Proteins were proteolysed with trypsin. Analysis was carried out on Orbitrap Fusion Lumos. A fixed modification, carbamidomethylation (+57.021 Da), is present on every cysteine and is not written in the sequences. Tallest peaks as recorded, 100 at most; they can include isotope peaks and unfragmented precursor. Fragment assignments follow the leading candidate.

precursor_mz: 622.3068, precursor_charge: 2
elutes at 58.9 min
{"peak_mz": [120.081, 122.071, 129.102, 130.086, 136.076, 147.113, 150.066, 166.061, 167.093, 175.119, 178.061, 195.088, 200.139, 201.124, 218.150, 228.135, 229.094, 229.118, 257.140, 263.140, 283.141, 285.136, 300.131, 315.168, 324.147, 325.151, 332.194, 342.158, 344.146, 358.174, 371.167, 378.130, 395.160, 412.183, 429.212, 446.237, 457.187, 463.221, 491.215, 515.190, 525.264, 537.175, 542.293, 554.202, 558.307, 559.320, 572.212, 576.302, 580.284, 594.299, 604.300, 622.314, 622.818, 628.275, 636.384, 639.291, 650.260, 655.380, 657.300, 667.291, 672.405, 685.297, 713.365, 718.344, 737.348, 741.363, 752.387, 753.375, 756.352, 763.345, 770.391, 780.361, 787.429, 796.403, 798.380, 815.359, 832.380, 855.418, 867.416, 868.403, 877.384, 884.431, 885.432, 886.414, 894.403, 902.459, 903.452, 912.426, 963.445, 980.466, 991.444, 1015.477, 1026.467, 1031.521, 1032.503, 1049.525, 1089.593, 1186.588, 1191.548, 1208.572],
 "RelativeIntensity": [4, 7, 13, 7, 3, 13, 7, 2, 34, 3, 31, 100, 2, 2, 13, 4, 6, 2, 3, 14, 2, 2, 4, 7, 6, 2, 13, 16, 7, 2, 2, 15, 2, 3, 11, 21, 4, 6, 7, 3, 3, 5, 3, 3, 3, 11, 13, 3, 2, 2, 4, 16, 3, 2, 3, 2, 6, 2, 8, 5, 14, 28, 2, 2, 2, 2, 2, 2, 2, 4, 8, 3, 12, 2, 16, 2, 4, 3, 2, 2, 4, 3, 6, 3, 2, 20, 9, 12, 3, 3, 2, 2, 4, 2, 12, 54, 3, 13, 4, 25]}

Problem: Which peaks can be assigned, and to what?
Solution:
m/z 147.11: y1
m/z 218.15: y2
m/z 332.19: y3
m/z 446.24: y4
m/z 559.32: y5
m/z 672.41: y6
m/z 787.43: y7
m/z 902.46: y8
m/z 1049.53: y9
m/z 525.26: y9 2+
m/z 1186.59: y10
m/z 195.09: b2
m/z 342.16: b3
m/z 457.19: b4
m/z 572.21: b5
m/z 685.30: b6
m/z 798.38: b7
m/z 912.43: b8
m/z 1026.47: b9
m/z 129.10: y1-H2O
m/z 130.09: y1-NH3
m/z 200.14: y2-H2O
m/z 201.12: y2-NH3
m/z 315.17: y3-NH3
m/z 429.21: y4-NH3
m/z 542.29: y5-NH3
m/z 655.38: y6-NH3
m/z 885.43: y8-NH3
m/z 1031.52: y9-H2O
m/z 1032.50: y9-NH3
m/z 324.15: b3-H2O
m/z 554.20: b5-H2O
m/z 667.29: b6-H2O
m/z 167.09: a2
m/z 657.30: a6
m/z 884.43: a8
m/z 228.14: internal-LN
m/z 229.09: internal-NN
m/z 229.12: internal-DL
m/z 257.14: internal-HF-CO
m/z 285.14: internal-HF
m/z 300.13: internal-NNA
m/z 344.15: internal-DDL
m/z 378.13: internal-FDD
m/z 491.22: internal-FDDL
m/z 515.19: internal-HFDD
m/z 120.08: immonium F
m/z 325.15: b3-H2O M+1

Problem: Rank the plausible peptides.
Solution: GHFDDLLNNAK (prob. 0.99)

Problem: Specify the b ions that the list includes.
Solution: b2, b3, b4, b5, b6, b7, b8 and b9.

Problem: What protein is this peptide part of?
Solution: protein disulfide-isomerase (g.27572, A0A1B6FNJ8, Cuerna arida), residues 263 to 273.

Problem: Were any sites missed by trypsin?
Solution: There are none.

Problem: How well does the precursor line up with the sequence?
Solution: The calculated m/z equals 622.3069; accordingly, the error equals -0.2 ppm.